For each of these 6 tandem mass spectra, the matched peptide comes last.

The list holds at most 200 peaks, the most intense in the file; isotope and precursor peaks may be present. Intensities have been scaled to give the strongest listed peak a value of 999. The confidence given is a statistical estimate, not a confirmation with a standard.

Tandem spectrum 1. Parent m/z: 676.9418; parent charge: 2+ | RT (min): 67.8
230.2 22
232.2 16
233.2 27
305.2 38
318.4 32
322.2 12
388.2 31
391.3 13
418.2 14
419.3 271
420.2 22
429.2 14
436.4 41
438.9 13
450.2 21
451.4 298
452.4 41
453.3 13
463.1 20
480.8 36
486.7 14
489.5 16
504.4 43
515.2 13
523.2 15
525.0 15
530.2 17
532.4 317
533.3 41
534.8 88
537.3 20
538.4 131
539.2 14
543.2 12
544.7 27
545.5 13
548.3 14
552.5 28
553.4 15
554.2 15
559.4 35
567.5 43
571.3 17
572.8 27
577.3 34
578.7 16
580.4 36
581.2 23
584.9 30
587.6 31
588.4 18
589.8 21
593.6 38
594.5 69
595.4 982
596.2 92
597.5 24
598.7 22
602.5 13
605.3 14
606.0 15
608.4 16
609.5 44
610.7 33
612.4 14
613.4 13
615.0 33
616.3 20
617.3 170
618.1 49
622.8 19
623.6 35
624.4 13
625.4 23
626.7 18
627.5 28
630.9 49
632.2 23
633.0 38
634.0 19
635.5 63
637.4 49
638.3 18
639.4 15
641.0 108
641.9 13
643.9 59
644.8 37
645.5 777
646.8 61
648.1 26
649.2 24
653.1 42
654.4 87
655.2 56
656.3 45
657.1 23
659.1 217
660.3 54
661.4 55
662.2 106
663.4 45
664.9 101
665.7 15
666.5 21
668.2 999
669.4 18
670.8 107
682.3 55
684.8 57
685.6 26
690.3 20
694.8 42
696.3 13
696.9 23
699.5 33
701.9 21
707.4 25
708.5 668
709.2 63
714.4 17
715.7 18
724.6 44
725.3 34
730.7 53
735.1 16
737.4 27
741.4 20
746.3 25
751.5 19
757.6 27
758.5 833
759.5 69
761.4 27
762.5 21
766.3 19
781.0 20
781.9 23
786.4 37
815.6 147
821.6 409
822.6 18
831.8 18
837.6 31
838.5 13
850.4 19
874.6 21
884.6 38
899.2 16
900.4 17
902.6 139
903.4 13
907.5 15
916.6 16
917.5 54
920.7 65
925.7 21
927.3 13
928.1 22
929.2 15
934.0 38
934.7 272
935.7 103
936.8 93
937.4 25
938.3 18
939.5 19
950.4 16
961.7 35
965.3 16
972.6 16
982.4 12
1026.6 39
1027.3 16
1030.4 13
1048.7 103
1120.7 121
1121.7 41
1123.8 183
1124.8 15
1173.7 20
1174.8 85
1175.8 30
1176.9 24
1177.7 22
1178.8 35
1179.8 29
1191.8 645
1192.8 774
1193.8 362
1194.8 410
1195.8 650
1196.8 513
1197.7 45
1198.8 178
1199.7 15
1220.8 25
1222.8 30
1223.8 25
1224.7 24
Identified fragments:
| m/z | ion |
|---|---|
| 419.3 | b1 |
| 420.2 | b1 iso1 |
| 451.4 | y1 |
| 452.4 | y1 iso1 |
| 504.4 | a2 |
| 532.4 | b2 |
| 533.3 | b2 iso1 |
| 538.4 | y2 |
| 595.4 | y3 |
| 596.2 | y3 iso1 |
| 617.3 | a3 |
| 627.5 | b3-H2O |
| 645.5 | b3 |
| 668.2 | p-H2O++ |
| 708.5 | y4 |
| 758.5 | b4 |
| 759.5 | b4 iso1 |
| 815.6 | b5 |
| 821.6 | y5 |
| 822.6 | y5 iso1 |
| 884.6 | b6-H2O |
| 902.6 | b6 |
| 934.7 | y6 |
| 935.7 | y6 iso1 |
Putative peptide: (tmtpro)-NLLIGSK(tmtpro), probability 0.98
Modifications: a TMTpro tag on the N-terminus and a TMTpro tag on K7; Chemical formula: C49[13C]14H111N11[15N]4O16; Theoretical neutral mass: 1351.8684 Da; Share of listed intensity explained: 43%

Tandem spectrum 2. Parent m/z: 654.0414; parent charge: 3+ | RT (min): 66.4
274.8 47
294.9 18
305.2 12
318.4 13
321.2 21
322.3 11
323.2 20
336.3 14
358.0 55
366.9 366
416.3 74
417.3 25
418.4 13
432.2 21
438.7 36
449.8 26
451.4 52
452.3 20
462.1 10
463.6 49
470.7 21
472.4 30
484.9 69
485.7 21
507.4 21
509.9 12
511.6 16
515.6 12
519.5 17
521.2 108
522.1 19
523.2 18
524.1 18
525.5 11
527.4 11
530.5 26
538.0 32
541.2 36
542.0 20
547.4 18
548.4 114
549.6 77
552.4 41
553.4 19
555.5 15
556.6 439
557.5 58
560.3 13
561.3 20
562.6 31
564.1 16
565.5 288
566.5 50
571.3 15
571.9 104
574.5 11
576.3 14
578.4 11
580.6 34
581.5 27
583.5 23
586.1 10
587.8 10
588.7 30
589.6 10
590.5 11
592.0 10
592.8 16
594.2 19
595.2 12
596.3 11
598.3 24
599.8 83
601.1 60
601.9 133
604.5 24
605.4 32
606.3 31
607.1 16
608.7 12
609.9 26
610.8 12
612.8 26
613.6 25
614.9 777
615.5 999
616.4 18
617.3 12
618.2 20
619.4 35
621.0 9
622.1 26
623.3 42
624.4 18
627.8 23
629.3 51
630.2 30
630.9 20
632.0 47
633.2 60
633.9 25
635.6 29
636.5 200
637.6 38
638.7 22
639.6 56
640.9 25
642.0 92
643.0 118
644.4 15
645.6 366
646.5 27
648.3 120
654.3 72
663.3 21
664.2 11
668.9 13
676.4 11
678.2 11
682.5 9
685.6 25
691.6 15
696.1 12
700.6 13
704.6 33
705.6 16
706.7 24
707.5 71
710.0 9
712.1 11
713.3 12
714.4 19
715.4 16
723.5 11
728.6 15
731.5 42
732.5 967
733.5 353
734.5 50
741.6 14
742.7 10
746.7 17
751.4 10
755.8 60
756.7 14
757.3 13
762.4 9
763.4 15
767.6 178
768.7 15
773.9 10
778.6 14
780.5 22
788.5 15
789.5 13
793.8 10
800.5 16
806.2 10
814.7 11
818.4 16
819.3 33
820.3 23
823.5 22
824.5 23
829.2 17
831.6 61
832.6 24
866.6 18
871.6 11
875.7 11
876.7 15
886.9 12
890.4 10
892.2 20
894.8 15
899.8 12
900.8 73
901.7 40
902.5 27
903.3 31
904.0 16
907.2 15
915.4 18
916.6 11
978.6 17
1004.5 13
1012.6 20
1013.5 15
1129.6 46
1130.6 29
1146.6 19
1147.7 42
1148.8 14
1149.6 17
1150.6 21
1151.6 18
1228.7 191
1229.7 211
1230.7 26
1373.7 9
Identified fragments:
| m/z | ion |
|---|---|
| 366.9 | y4++ |
| 451.4 | y1 |
| 452.3 | y1 iso1 |
| 548.4 | y2 |
| 556.6 | b7-H2O++ |
| 565.5 | b7++ or b2 |
| 614.9 | b8++ |
| 635.6 | y3 |
| 648.3 | p-H2O+++ |
| 732.5 | y4 |
| 733.5 | y4 iso1 |
| 780.5 | b4 |
| 831.6 | y5 |
| 832.6 | y5 iso1 |
| 1129.6 | b7 |
| 1130.6 | b7 iso1 |
| 1228.7 | b8 |
Putative peptide: (tmtpro)-IM(ox)NTYSVVPSPK(tmtpro), probability 0.98
Modifications: a TMTpro tag on the N-terminus, oxidation on M2 and a TMTpro tag on K12; Chemical formula: C76[13C]14H148N16[15N]4O25S; Theoretical neutral mass: 1959.0996 Da; Share of listed intensity explained: 37%

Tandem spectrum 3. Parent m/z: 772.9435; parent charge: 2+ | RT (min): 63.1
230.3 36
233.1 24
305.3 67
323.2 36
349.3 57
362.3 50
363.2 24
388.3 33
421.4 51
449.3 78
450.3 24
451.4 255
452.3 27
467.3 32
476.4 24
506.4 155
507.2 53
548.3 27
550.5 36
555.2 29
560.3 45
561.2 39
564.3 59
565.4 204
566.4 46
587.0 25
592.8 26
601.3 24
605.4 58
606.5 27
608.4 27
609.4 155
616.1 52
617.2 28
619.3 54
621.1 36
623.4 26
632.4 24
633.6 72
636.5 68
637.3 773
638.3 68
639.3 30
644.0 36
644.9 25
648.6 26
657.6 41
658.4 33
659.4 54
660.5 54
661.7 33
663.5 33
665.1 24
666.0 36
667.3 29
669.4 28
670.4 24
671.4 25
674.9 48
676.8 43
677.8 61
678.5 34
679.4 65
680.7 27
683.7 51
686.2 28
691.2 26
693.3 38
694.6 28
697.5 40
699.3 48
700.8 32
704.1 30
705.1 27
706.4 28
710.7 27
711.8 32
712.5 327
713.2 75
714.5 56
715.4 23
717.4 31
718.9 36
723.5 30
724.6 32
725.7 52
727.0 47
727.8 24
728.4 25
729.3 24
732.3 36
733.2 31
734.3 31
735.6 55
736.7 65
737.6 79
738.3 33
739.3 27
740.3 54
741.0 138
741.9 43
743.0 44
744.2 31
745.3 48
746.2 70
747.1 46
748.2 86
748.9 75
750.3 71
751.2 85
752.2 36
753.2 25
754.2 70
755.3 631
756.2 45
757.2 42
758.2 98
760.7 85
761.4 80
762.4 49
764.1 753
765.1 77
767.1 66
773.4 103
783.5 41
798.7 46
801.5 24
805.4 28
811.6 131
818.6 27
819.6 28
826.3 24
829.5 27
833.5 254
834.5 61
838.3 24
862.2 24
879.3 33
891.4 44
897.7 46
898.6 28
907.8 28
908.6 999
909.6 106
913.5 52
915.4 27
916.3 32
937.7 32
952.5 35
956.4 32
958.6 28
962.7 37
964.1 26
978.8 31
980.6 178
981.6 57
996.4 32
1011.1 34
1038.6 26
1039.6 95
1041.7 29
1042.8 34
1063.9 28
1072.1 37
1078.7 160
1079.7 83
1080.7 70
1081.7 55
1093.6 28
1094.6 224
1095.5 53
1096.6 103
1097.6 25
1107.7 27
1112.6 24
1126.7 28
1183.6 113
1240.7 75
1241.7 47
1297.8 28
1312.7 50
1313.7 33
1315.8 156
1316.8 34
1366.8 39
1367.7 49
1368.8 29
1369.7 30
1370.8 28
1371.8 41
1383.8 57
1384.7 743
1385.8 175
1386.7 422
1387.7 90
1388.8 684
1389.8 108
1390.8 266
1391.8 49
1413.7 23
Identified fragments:
| m/z | ion |
|---|---|
| 362.3 | b1 |
| 449.3 | b2 |
| 450.3 | b2 iso1 |
| 451.4 | y1 |
| 452.3 | y1 iso1 |
| 506.4 | b3 |
| 507.2 | b3 iso1 |
| 565.4 | y2 |
| 566.4 | y2 iso1 |
| 609.4 | a4 |
| 637.3 | b4 |
| 638.3 | b4 iso1 |
| 712.5 | y3 |
| 764.1 | p-H2O++ |
| 811.6 | y4 |
| 833.5 | b6 |
| 834.5 | b6 iso1 |
| 908.6 | y5 |
| 909.6 | y5 iso1 |
| 980.6 | b7 |
| 981.6 | b7 iso1 |
| 1039.6 | y6 |
| 1094.6 | b8 |
| 1095.5 | b8 iso1 |
| 1096.6 | y7 |
| 1097.6 | y7 iso1 |
| 1183.6 | y8 |
Putative peptide: (tmtpro)-GSGMPVFNK(tmtpro), probability 0.99
Modifications: a TMTpro tag on the N-terminus and a TMTpro tag on K9; Chemical formula: C57[13C]14H115N13[15N]4O18S; Theoretical neutral mass: 1543.8678 Da; Share of listed intensity explained: 35%

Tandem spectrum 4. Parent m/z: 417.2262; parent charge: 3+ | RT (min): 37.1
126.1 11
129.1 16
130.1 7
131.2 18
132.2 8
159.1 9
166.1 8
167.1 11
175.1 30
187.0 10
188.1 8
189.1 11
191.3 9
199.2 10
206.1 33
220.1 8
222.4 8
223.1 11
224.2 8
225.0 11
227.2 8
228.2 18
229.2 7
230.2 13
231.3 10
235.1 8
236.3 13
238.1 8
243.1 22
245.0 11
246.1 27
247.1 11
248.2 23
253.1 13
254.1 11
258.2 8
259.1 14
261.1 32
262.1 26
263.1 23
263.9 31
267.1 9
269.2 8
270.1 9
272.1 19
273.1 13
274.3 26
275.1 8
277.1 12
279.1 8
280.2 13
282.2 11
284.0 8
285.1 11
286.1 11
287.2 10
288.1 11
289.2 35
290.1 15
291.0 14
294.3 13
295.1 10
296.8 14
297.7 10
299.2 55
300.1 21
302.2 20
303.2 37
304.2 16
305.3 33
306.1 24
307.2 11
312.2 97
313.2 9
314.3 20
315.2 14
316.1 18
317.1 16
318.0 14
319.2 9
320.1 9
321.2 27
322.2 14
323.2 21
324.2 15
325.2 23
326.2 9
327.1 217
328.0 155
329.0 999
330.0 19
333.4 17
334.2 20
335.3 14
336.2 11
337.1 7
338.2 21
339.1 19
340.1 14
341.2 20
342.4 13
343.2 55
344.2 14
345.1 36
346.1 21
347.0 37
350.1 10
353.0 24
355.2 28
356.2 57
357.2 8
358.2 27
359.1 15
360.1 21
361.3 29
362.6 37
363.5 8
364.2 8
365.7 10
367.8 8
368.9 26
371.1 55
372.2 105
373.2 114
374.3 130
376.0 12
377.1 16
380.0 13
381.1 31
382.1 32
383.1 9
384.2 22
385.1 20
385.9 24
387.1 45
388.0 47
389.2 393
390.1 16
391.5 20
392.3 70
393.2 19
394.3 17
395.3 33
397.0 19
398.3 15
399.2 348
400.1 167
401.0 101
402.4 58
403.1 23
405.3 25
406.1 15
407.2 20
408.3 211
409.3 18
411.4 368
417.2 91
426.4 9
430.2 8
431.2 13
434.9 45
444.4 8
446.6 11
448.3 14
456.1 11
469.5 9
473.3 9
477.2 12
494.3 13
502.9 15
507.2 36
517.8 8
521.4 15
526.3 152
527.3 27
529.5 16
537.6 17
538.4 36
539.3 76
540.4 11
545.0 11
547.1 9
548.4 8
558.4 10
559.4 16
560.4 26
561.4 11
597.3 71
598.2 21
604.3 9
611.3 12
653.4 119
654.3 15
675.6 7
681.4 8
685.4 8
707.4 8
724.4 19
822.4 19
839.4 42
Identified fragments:
| m/z | ion |
|---|---|
| 175.1 | y1 |
| 299.2 | y5++ |
| 312.2 | y2 |
| 356.2 | y6++ |
| 392.3 | b1 |
| 393.2 | b1 iso1 |
| 526.3 | y4 |
| 527.3 | y4 iso1 |
| 538.4 | b7++ |
| 539.3 | b2 |
| 540.4 | b2 iso1 |
| 597.3 | y5 |
| 598.2 | y5 iso1 |
| 653.4 | b3 |
| 654.3 | b3 iso1 |
| 839.4 | b5 |
Putative peptide: (tmtpro)-SFNADVHR, probability 0.99
Modifications: a TMTpro tag on the N-terminus; Chemical formula: C48[13C]7H85N15[15N]2O16; Theoretical neutral mass: 1248.6536 Da; Share of listed intensity explained: 13%; Source protein: Large ribosomal subunit protein uL18 (RpL5, Q9W5R8)

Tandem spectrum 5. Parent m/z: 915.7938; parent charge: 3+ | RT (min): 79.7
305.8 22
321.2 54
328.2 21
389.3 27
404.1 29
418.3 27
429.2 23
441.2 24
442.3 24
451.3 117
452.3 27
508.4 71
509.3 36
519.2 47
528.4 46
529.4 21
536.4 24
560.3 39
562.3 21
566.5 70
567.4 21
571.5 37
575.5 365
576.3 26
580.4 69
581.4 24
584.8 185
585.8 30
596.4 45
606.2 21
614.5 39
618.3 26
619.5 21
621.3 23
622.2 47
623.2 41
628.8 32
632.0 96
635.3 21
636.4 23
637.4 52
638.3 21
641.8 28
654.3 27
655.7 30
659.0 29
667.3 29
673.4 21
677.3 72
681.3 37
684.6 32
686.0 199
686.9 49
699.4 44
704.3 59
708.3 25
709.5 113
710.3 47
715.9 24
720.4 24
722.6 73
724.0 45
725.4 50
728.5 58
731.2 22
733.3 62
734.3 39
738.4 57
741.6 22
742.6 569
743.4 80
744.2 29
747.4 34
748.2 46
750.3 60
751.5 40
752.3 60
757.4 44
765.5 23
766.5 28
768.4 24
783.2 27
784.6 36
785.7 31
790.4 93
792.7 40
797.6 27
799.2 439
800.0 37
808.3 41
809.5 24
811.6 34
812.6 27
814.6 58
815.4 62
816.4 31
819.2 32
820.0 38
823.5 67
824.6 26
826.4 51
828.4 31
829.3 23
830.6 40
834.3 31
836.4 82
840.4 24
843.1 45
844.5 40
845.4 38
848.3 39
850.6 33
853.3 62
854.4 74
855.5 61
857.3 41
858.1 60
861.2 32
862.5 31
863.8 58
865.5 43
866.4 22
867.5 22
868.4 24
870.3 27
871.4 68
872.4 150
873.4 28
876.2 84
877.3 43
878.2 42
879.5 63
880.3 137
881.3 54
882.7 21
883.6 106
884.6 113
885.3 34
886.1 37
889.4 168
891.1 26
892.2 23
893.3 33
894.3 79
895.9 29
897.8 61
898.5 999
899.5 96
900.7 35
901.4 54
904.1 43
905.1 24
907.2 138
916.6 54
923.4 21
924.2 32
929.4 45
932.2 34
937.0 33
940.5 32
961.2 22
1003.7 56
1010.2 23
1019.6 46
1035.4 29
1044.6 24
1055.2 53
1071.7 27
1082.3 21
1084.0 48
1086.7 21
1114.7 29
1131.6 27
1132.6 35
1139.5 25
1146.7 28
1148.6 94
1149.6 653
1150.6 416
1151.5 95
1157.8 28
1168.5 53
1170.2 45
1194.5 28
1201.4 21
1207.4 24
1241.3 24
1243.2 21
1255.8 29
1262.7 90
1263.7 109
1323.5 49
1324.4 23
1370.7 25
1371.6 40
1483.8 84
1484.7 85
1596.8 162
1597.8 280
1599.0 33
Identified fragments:
| m/z | ion |
|---|---|
| 451.3 | y1 |
| 452.3 | y1 iso1 |
| 575.5 | y7++ |
| 580.4 | y2 |
| 581.4 | y2 iso1 |
| 584.8 | b8++ |
| 632.0 | y8++ |
| 681.3 | b3 |
| 686.0 | b10++ |
| 709.5 | y3 |
| 710.3 | y3 iso1 |
| 742.6 | b11++ |
| 752.3 | b4 |
| 799.2 | b12++ |
| 836.4 | b5-NH3 |
| 940.5 | b6 |
| 1149.6 | y7 |
| 1150.6 | y7 iso1 |
| 1168.5 | b8 |
| 1262.7 | y8 |
| 1370.7 | b10 |
| 1483.8 | b11 |
| 1484.7 | b11 iso1 |
| 1596.8 | b12 |
Putative peptide: (tmtpro)-DNM(ox)ATSDLSDILPEDVEEK(tmtpro), probability 0.99
Modifications: a TMTpro tag on the N-terminus, oxidation on M3 and a TMTpro tag on K19; Chemical formula: C103[13C]14H191N23[15N]4O45S; Theoretical neutral mass: 2744.3559 Da; Share of listed intensity explained: 32%

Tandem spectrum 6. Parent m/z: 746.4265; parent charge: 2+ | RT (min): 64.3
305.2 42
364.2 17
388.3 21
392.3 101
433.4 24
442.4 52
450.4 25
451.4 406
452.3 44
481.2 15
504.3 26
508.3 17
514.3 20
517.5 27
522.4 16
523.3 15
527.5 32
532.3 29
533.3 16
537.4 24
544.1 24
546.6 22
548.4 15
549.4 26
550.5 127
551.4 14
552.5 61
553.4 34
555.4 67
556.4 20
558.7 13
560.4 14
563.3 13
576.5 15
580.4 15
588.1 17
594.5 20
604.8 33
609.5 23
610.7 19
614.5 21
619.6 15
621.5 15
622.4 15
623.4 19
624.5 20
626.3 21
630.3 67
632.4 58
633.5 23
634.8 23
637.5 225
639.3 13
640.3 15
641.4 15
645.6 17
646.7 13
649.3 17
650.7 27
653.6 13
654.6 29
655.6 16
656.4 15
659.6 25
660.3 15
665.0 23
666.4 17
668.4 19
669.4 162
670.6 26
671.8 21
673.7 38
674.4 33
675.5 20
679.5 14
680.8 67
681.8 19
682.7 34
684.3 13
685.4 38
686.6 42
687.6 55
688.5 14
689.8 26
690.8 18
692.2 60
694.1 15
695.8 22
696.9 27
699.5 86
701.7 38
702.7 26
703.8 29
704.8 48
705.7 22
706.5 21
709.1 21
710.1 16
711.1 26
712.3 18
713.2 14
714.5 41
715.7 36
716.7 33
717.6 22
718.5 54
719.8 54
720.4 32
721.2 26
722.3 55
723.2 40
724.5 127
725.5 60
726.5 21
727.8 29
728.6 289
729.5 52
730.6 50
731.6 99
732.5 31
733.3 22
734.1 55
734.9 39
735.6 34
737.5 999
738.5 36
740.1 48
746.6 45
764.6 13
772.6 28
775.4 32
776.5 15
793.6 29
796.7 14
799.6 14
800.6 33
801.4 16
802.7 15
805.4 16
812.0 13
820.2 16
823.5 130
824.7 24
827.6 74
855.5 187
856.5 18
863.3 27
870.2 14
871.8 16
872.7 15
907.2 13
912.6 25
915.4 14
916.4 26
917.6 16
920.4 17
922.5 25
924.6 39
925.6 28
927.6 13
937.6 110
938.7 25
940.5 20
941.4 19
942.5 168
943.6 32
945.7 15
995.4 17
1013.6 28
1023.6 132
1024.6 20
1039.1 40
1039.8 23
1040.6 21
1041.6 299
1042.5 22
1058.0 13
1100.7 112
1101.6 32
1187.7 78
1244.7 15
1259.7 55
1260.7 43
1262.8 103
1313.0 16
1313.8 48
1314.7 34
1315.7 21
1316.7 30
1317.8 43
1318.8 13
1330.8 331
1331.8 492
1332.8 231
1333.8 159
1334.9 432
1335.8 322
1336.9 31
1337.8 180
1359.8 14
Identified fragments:
| m/z | ion |
|---|---|
| 392.3 | b1 |
| 451.4 | y1 |
| 452.3 | y1 iso1 |
| 537.4 | b2-H2O |
| 550.5 | y2 |
| 551.4 | y2 iso1 |
| 555.4 | b2 |
| 556.4 | b2 iso1 |
| 637.5 | y3 |
| 669.4 | b3 |
| 737.5 | p-H2O++ |
| 823.5 | y4 |
| 824.7 | y4 iso1 |
| 855.5 | b4 |
| 856.5 | b4 iso1 |
| 924.6 | b5-H2O |
| 925.6 | b5-H2O iso1 |
| 937.6 | y5 |
| 938.7 | y5 iso1 |
| 942.5 | b5 |
| 943.6 | b5 iso1 |
| 1023.6 | b6-H2O |
| 1041.6 | b6 |
| 1042.5 | b6 iso1 |
| 1100.7 | y6 |
| 1101.6 | y6 iso1 |
Putative peptide: (tmtpro)-SYNWSVK(tmtpro), probability 0.98
Modifications: a TMTpro tag on the N-terminus and a TMTpro tag on K7; Chemical formula: C57[13C]14H108N12[15N]4O18; Theoretical neutral mass: 1490.8379 Da; Share of listed intensity explained: 33%; Source protein: Large ribosomal subunit protein eL37A (RpL37-1, Q9VXX8)

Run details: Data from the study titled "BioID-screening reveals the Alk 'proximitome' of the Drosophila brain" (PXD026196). Biological source: Drosophila melanogaster. Experimental condition: material: larval brain; extract: streptavidin pull-down of biotinylated proteins. Peptides were produced with trypsin as the protease. Instrument: Orbitrap Fusion Lumos; fragmentation: CID. The fragment scans are low resolution (about ±0.5 m/z).